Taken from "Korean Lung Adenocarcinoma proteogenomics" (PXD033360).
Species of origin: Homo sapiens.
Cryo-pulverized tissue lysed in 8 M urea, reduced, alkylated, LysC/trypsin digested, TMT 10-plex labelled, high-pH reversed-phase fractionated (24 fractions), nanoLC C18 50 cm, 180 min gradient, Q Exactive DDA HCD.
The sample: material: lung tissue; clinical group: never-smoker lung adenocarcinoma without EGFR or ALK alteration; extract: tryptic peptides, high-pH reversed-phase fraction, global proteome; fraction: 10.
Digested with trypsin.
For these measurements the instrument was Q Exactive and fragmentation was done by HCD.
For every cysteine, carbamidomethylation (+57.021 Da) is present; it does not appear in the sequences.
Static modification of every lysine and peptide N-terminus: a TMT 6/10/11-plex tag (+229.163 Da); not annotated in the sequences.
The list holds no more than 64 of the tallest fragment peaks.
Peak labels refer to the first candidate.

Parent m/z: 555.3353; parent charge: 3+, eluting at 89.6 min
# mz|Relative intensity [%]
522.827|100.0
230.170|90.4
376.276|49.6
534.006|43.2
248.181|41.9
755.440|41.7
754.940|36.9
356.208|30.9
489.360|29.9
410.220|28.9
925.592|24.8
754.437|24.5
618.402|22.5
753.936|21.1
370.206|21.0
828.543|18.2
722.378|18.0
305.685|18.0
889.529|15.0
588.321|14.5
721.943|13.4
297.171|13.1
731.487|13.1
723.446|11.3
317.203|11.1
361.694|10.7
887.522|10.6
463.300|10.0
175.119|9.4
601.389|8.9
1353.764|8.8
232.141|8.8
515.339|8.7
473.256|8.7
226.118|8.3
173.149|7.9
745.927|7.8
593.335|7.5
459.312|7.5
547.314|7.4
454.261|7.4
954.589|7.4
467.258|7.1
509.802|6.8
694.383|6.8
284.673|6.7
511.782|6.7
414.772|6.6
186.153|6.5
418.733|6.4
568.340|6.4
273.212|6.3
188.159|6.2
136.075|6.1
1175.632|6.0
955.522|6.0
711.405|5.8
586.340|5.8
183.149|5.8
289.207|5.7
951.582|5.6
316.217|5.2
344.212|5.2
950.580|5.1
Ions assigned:
376.276 → y1
489.360 → y2
618.402 → y3
731.487 → y4
828.543 → y5
414.772 → y5++
925.592 → y6
463.300 → y6++
317.203 → b1
454.261 → b2
305.685 → b3++
370.206 → b4++
418.733 → b5++
467.258 → b6++
1175.632 → b8
588.321 → b8++
593.335 → b3-NH3
297.171 → b3-NH3++
722.378 → b4-NH3
361.694 → b4-NH3++
410.220 → b5-NH3++
289.207 → a1
230.170 → tag ion
Candidates: {"SHREPPLELK": "firm"}
Calculated monoisotopic mass: 1662.9823 Da; Bonds covered: 9 of 9; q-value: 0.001; Observed mass: 1662.984 Da; Peptide ends: one end was not made by the enzyme